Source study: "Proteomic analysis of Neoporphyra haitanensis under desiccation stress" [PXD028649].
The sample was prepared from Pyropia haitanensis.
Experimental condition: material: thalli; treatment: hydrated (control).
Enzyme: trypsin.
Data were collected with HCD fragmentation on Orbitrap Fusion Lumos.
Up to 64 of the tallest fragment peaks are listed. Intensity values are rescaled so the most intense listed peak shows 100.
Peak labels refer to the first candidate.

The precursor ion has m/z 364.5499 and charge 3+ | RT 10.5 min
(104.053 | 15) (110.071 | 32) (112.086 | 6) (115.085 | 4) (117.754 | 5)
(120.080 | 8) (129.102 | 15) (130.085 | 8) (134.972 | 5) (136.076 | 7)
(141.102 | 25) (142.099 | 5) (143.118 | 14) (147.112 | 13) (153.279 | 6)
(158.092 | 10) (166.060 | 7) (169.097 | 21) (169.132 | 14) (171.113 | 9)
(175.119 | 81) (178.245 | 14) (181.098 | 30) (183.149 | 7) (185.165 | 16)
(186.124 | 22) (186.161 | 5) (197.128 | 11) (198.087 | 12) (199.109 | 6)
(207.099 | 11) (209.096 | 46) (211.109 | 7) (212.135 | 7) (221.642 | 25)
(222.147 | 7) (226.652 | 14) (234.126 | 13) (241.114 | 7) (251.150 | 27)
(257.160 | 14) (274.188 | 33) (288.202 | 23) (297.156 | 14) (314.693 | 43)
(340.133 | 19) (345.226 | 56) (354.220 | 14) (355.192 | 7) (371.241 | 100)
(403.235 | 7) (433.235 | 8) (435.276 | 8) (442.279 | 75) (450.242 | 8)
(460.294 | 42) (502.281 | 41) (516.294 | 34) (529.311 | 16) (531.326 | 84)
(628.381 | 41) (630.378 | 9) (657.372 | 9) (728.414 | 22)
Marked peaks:
y1 +R 175.119
y2 +V 274.188
y3 +A 345.226
y4 +P 442.279
y4^2 221.642
y5 +S 529.311
y6 +Q 657.372
y7 +A 728.414
y8^2 +H 433.235
b4 435.276
y1-17 158.092
y2-17 257.160
imm(H) 110.071
imm(R-17) 112.086
Peptide matches:
#1 LLHAQSPAVR | 99%
Chemical formula: C48H82N16O13
Theoretical neutral mass: 1090.6247 Da
Precursor error: +2.9 ppm
Intensity explained: 30%
Bond coverage: 8 of 9
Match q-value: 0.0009
Protein match: Uncharacterized protein (I4F81_008470, A0ACC3C7U9)
Precursor neutral mass: 1090.628 Da